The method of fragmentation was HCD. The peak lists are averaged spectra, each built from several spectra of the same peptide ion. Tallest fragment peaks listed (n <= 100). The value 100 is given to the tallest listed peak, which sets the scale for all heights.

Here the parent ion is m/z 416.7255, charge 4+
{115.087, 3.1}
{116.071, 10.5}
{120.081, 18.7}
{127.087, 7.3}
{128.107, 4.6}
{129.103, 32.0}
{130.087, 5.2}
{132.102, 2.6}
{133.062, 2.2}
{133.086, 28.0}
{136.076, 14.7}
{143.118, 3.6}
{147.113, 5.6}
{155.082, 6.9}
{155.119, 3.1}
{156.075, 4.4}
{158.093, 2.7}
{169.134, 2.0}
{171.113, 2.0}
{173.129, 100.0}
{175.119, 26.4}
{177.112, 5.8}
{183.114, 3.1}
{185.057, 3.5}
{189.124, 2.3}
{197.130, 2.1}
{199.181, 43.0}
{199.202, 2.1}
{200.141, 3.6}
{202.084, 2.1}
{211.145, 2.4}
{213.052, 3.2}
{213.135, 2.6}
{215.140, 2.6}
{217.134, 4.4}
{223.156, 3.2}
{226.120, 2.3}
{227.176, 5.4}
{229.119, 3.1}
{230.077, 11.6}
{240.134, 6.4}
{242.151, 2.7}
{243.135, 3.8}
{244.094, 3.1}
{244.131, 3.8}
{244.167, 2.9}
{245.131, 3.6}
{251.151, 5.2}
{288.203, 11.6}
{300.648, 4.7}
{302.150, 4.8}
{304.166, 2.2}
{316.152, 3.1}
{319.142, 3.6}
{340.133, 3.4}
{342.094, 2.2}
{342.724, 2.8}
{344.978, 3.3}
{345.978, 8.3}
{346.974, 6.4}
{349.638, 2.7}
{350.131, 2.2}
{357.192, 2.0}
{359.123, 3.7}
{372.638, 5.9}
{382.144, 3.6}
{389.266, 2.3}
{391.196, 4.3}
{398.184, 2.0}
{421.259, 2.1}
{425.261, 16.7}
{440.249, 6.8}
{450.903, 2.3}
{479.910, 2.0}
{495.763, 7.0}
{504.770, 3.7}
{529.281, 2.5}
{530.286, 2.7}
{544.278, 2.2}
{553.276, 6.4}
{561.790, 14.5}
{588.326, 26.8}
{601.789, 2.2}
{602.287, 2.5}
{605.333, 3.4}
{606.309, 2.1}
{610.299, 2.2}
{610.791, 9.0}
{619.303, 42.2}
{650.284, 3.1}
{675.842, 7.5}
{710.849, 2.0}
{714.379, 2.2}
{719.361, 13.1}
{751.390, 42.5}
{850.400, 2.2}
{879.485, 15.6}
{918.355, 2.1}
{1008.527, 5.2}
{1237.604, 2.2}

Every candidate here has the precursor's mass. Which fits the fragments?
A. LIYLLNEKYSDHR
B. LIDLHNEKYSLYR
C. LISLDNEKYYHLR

C = LISLDNEKYYHLR. How many b and y ions match? 4 for A, 4 for B and 18 for C.

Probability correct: 99%
Explained peaks: 175.12 = y1; 288.20 = y2; 425.26 = y3; 213.14 = y3++; 588.33 = y4; 751.39 = y5; 879.49 = y6; 440.25 = y6++; 1008.53 = y7; 504.77 = y7++; 561.79 = y8++; 1237.60 = y9; 619.30 = y9++; 675.84 = y10++; 450.90 = y10+++; 719.36 = y11++; 479.91 = y11+++; 227.18 = b2; 158.09 = y1-NH3; 495.76 = y7-H2O++; 553.28 = y8-NH3++; 610.30 = y9-H2O++; 610.79 = y9-NH3++; 710.85 = y11-NH3++; 199.18 = a2; 202.08 = int(DN-CO); 223.16 = int(HL-CO); 229.12 = int(LD); 230.08 = int(DN); 244.09 = int(NE); 251.15 = int(HL); 316.15 = int(SLD); 359.12 = int(DNE); 136.08 = immonium Y